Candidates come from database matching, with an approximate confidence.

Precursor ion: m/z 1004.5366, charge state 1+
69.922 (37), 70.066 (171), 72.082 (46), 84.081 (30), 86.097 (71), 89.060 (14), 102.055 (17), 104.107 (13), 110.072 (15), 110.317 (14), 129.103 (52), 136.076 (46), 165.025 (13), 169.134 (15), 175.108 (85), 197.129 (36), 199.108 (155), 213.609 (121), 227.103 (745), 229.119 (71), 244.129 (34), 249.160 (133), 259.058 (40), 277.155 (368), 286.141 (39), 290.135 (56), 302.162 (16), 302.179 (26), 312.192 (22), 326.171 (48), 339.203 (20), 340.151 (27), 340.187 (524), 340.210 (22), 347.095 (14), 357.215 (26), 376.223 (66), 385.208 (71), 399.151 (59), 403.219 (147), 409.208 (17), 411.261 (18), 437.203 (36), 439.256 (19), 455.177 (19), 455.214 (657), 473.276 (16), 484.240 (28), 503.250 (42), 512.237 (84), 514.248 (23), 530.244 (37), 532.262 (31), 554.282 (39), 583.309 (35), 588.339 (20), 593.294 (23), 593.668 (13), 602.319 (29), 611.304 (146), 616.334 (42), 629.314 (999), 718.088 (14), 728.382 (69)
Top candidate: YLVPELDGV (99%)
Molecular formula: C47H73N9O15 | Calculated monoisotopic mass: 1003.5226 Da | Error: +6.7 ppm | Share of listed intensity explained: 83% | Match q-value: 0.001 | Precursor neutral mass: 1003.529 Da | Order not fixed by the main ion series: Y1-L2, G8-V9
Annotated peaks:
69.922 37 ?
70.066 171 P immonium
72.082 46 V immonium
84.081 30 ?
86.097 71 L/I immonium
89.060 14 ?
102.055 17 E immonium
104.107 13 ?
110.072 15 ?
110.317 14 ?
129.103 52 ?
136.076 46 Y immonium
165.025 13 ?
169.134 15 int. VP-CO
175.108 85 y(2)
197.129 36 int. VP
199.108 155 int. PE-CO
213.609 121 ?
227.103 745 int. PE
229.119 71 int. LD
244.129 34 ?
249.160 133 a(2)
259.058 40 ?
277.155 368 b(2)
286.141 39 int. LDG
290.135 56 y(3)
302.162 16 ?
302.179 26 ?
312.192 22 ?
326.171 48 int. VPE
339.203 20 ?
340.151 27 ?
340.187 524 int. PEL
340.210 22 ?
347.095 14 ?
357.215 26 ?
376.223 66 b(3)
385.208 71 y(4)-H2O
399.151 59 ?
403.219 147 y(4)
409.208 17 ?
411.261 18 ?
437.203 36 ?
439.256 19 int. LVPE
455.177 19 ?
455.214 657 int. PELD
473.276 16 b(4)
484.240 28 ?
503.250 42 ?
512.237 84 int. PELDG
514.248 23 y(5)-H2O
530.244 37 ?
532.262 31 y(5)
554.282 39 ?
583.309 35 ?
588.339 20 ?
593.294 23 ?
593.668 13 ?
602.319 29 b(5)
611.304 146 y(6)-H2O
616.334 42 ?
629.314 999 y(6)
718.088 14 ?
728.382 69 y(7)

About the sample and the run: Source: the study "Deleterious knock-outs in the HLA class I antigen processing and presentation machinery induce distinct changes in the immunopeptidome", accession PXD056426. The sample analysed here came from Homo sapiens. Recorded for this sample: strain: HAP1; material: cultured cells; extract: HLA class I immunopeptides (W6/32 immunoprecipitation). The peptides under study were measured in the absence of a protease digestion step. Tandem mass spectra were obtained on Q Exactive HF by means of HCD fragmentation.